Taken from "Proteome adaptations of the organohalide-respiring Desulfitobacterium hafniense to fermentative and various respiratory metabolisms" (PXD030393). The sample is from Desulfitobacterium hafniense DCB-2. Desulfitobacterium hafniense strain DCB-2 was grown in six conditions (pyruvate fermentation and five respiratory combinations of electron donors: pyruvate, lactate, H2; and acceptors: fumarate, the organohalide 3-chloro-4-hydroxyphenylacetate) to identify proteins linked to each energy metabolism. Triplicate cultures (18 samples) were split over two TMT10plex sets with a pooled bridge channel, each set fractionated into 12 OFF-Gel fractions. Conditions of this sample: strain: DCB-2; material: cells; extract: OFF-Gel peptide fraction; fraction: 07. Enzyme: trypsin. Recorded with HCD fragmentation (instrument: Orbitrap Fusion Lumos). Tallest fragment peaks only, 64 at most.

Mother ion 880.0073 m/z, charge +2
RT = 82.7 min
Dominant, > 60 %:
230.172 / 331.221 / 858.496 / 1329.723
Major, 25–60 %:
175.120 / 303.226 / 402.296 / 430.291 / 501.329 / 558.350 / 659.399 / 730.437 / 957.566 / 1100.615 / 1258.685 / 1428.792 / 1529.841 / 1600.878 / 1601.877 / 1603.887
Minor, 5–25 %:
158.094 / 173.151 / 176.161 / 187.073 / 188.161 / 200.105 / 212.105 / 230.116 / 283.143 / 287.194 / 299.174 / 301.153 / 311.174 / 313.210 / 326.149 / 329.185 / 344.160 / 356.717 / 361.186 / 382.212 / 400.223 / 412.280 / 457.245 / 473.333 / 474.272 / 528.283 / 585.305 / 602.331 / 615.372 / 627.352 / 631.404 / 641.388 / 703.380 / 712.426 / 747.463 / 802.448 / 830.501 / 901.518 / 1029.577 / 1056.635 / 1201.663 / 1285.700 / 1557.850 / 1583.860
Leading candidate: [TMT6plex]-TVAGTAQVVTQLGER, secure
PTMs: a TMT 6/10/11-plex tag on the N-terminus
Molecular formula: C72[13C]4H132N21[15N]O25
Calculated monoisotopic mass: 1757.9839 Da
Mass error: +9.2 ppm
Intensity explained: 79%
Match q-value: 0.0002
From protein: Methyl-accepting chemotaxis sensory transducer (Dhaf_2112, B8FS10)
Measured neutral mass: 1758.000 Da
Identified fragments: b7 858.496 | cleaved tag 230.172 | b1 331.221 | y13 1329.723 | b2 430.291 | y1 175.120 | y12 1258.685 | b5 659.399 | y14 1428.792 | a1 303.226 | b6 730.437 | b8 957.566 | b3 501.329 | b4 558.350 | a2 402.296 | y10 1100.615 | int. TQ 230.116 | y7 802.448 | y4-NH3 457.245 | y8 901.518 | y6 703.380 | y4 474.272 | y9 1029.577 | a5 631.404 | y11 1201.663 | a7 830.501 | int. AQ 200.105 | y3 361.186 | b9 1056.635 | b5-H2O 641.388 | y1-NH3 158.094 | int. TAQ 301.153 | y5 602.331 | y3-NH3 344.160 | int. VTQ-H2O 311.174 | a3 473.333 | int. AQV 299.174 | int. TAQV 400.223 | int. GE 187.073 | y5-NH3 585.305 | int. TQ-H2O 212.105 | b6-H2O 712.426 | b2-H2O 412.280 | int. VTQ 329.185 | int. TAQ-H2O 283.143